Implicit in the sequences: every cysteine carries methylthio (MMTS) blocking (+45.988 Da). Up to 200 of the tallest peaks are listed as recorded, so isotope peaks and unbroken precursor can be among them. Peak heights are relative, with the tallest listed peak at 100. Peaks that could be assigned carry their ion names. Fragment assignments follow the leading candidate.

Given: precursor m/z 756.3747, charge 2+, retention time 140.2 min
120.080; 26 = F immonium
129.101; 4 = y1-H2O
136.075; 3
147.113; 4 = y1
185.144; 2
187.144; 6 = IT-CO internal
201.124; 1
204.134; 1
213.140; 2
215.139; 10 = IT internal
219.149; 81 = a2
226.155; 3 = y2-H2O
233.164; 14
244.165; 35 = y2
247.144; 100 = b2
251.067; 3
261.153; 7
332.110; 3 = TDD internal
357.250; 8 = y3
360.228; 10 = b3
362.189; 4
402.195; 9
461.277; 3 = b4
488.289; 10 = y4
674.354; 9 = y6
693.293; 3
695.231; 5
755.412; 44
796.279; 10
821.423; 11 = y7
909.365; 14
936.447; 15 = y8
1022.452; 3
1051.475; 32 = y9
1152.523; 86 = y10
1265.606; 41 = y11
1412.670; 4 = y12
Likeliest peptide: VFITDDFADMLPK
Est. probability: 0.99
Molecular formula: C70H106N14O21S
Calculated monoisotopic mass: 1510.7378 Da
Matched intensity: 80%
Bond coverage: 11 of 12

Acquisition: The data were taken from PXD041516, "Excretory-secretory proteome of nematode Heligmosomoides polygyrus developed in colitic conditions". Sample source (organism): Heligmosomoides polygyrus bakeri. Sample conditions: material: excretory-secretory products; time: L4 stage (6 days post infection). Enzymatic digestion was performed using trypsin. Instrument used: LTQ Orbitrap Elite.